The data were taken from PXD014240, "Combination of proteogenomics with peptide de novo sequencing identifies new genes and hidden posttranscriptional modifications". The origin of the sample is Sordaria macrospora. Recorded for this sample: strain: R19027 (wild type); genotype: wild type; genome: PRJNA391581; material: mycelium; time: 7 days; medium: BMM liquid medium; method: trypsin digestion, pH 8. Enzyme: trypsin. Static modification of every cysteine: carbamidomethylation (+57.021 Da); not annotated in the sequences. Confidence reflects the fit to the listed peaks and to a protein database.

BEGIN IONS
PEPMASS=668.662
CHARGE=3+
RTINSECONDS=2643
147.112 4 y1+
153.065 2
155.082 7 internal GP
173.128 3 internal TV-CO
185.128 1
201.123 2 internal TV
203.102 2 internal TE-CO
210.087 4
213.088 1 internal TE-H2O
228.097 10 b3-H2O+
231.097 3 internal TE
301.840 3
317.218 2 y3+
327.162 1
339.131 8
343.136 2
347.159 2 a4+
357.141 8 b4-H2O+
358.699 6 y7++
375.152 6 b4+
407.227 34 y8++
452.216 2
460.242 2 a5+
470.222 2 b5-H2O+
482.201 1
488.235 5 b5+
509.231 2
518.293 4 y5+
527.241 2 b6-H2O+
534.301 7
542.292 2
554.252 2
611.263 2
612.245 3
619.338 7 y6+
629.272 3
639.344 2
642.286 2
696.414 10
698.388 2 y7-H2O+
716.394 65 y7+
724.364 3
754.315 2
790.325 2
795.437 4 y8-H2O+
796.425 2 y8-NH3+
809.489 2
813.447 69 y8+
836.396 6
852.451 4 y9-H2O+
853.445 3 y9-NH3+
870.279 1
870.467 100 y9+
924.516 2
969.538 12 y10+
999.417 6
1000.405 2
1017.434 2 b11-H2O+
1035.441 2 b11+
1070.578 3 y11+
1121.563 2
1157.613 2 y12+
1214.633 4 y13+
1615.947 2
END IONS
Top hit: GSTEIGNMGSTVGPPTSNGIK
Reliability: secure, 99%
PTMs: none
Backbone bonds with an ion: 13 of 20
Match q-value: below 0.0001
Protein: cutinase (SMACR_04107, A0A8S8ZK85)
Taxon: Sordaria macrospora
Neutral mass: 2002.964 Da
Order not shown by the fragments: G1-E4, G6-M8, S17-N18, G19-I20